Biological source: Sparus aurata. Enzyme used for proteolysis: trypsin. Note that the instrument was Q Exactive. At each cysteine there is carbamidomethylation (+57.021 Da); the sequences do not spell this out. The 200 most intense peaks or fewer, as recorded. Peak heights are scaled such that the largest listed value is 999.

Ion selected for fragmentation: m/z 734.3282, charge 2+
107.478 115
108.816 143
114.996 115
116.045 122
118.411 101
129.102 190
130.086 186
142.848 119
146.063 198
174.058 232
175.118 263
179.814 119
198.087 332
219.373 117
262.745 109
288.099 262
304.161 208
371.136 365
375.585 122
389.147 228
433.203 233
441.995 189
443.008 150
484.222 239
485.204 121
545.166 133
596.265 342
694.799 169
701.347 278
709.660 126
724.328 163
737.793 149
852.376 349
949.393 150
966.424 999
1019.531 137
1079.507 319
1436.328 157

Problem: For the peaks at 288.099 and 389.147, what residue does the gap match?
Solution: A difference of 101.048 is observed; it matches threonine (T), residue mass 101.048.

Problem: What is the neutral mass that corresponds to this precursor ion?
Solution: The expression (m/z − 1.00728) × 2 evaluates to 1466.642 Da.

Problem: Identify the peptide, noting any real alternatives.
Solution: [+42.0106]-MNTLNQQYEER, very high, 99%

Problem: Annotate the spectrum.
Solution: 175.118 [y1]; 304.161 [y2]; 433.203 [y3]; 596.265 [y4]; 724.328 [y5]; 852.376 [y6]; 966.424 [y7]; 1079.507 [y8]; 174.058 [b1]; 288.099 [b2]; 389.147 [b3]; 949.393 [y7-NH3]; 371.136 [b3-H2O]; 484.222 [b4-H2O]; 485.204 [b4-NH3]; 146.063 [a1]

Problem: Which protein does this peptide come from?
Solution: Interferon-induced GTP-binding protein Mx (MX1, A0A671ULV6), residues 63 to 73; it is shared, with other genes numbering 3.

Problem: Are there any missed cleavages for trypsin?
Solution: There are none.